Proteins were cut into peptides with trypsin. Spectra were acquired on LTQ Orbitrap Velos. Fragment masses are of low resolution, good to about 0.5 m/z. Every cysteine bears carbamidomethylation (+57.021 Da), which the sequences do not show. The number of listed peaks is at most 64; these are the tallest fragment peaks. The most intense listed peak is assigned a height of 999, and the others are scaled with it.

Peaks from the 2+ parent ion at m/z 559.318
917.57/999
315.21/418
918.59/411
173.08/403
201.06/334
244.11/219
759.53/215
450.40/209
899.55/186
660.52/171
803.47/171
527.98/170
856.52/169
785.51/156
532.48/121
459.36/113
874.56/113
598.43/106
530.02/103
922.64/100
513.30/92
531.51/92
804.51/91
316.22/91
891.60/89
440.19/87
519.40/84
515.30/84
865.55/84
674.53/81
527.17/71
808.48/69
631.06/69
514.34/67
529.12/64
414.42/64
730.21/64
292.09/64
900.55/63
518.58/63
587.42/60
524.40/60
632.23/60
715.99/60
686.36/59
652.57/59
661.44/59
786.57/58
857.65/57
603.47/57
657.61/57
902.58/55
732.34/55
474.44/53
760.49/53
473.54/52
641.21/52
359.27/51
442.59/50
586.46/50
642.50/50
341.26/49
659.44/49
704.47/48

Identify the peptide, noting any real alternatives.
1. TVGTVM(+15.99)VVAPK [99%]

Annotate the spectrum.
  917.57 y9
  315.21 y3
  918.59 y9 M+1
  173.08 a2
  201.06 b2
  244.11 y2
  759.53 y7
  899.55 y9-H2O
  660.52 y6
  803.47 b8
  856.52 b9-H2O
  785.51 b8-H2O
  459.36 y9 2+
  874.56 b9
  513.30 y5
  804.51 b8 M+1
  440.19 b5-H2O
  414.42 y4
  587.42 b6-H2O
  686.36 b7-H2O
  661.44 y6 M+1
  786.57 b8-H2O M+1
  857.65 b9-H2O M+1
  760.49 y7 M+1
  359.27 b4
  341.26 b4-H2O
  704.47 b7